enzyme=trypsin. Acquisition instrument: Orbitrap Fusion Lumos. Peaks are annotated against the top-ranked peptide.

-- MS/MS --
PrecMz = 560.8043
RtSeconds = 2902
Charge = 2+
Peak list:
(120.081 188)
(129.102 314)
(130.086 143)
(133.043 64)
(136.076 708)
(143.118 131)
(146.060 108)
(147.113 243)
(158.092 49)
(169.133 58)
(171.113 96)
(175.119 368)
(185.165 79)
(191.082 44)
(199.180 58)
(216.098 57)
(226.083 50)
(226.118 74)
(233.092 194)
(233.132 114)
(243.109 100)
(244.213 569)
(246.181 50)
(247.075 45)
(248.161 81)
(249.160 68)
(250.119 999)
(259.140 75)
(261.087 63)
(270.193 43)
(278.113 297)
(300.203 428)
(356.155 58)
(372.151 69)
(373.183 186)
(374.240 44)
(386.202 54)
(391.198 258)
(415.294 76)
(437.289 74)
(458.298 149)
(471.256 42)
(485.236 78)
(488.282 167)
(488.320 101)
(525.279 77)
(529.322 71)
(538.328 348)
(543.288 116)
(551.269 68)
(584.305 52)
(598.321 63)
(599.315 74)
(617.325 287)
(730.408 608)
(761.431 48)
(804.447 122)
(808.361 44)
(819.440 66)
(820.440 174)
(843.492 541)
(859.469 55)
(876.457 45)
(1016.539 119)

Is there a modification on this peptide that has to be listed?
Negative.

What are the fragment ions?
129.102 is y1-H2O+, 130.086 is y1-NH3+, 136.076 is Y immonium, 147.113 is y1+, 243.109 is internal NQ, 246.181 is y2+, 250.119 is a2+, 261.087 is b2-NH3+, 278.113 is b2+, 372.151 is internal ENQ, 373.183 is b3-H2O+, 374.240 is y3+, 391.198 is b3+, 471.256 is y4-NH3+, 485.236 is internal LENQ, 488.282 is y4+, 599.315 is y5-H2O+, 617.325 is y5+, 730.408 is y6+, 843.492 is y7+

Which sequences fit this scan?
{"NYLLENQVK": "99%"}

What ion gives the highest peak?
It is a2+ at m/z 250.119: the first 2 residues (NY), charge 1+, minus CO.

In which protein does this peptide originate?
GPI transamidase component PIG-T (EHI_001830, C4M5J7), residues 364 to 372.